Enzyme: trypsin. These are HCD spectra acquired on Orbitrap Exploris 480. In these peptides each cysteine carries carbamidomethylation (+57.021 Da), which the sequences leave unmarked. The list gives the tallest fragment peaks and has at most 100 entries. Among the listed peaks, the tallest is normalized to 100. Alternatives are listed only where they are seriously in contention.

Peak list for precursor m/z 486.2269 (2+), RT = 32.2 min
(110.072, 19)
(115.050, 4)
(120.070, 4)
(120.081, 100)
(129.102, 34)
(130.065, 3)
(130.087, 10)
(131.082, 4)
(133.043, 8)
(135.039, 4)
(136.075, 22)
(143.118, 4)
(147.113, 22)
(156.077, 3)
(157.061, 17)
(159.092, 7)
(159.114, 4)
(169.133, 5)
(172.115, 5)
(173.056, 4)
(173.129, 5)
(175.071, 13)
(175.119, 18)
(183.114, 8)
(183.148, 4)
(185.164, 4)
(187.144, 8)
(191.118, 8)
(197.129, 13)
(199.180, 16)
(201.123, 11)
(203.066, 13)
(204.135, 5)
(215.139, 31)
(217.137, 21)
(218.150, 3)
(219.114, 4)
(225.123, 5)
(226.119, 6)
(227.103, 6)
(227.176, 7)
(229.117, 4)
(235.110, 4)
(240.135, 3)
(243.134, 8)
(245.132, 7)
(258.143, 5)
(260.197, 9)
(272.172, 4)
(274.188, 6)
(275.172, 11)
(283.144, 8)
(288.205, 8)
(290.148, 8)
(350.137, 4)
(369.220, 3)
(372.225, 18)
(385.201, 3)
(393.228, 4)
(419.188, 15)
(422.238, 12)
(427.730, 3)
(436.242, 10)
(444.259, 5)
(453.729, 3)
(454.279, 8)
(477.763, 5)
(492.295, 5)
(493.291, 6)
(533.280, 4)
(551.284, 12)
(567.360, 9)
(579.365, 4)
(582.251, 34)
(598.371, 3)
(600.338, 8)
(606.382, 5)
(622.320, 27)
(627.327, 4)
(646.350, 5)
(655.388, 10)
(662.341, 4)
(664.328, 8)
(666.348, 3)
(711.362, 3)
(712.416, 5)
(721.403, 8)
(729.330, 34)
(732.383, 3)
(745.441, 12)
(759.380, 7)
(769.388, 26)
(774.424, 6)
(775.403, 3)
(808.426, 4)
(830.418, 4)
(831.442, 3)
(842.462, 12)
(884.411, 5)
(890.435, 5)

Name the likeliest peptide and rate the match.
1. SDFAEFGAK (prob. 99%)

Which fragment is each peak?
147.113 y1, 218.150 y2, 275.172 y3, 422.238 y4, 551.284 y5, 622.320 y6, 769.388 y7, 385.201 y7^2, 884.411 y8, 203.066 b2, 350.137 b3, 129.102 y1-H2O, 130.087 y1-NH3, 201.123 y2-NH3, 258.143 y3-NH3, 175.071 a2, 120.081 imm(F)

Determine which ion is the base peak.
At m/z 120.081 the ion is imm(F), which denotes the immonium ion of phenylalanine.

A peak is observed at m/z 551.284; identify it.
The signal at m/z 551.284 corresponds to y5, namely the last 5 residues (EFGAK), charge 1+.

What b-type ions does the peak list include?
b2 and b3.

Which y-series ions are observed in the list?
y1, y2, y3, y4, y5, y6, y7 and y8.